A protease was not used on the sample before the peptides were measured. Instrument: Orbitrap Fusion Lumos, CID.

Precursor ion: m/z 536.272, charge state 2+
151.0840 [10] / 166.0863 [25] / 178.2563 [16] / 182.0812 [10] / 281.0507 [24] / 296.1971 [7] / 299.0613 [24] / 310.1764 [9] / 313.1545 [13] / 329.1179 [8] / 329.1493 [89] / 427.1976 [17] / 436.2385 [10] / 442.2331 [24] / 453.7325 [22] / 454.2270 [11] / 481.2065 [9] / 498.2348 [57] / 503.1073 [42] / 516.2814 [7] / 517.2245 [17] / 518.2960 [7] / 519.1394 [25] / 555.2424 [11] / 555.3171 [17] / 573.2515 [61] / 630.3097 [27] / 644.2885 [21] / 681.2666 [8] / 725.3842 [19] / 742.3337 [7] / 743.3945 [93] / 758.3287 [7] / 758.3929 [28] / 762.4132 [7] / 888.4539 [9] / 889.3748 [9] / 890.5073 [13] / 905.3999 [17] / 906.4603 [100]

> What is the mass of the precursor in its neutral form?
1070.529 Da, from (m/z − 1.00728) × 2.

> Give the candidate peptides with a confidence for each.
{"TEASQLLYF": "99%"}

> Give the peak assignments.
166.0863 (y1); 329.1493 (y2); 442.2331 (y3); 517.2245 (b5); 518.2960 (int QLLY); 555.3171 (y4); 630.3097 (b6); 725.3842 (b7-H2O); 743.3945 (b7); 888.4539 (b8-H2O); 906.4603 (b8)
Further peaks fit a co-eluting peptide: TENDIANFF [z=2] - 313.1545 (y2); 427.1976 (y3); 498.2348 (y4); 573.2515 (b5); 644.2885 (b6); 758.3287 (b7); 905.3999 (b8)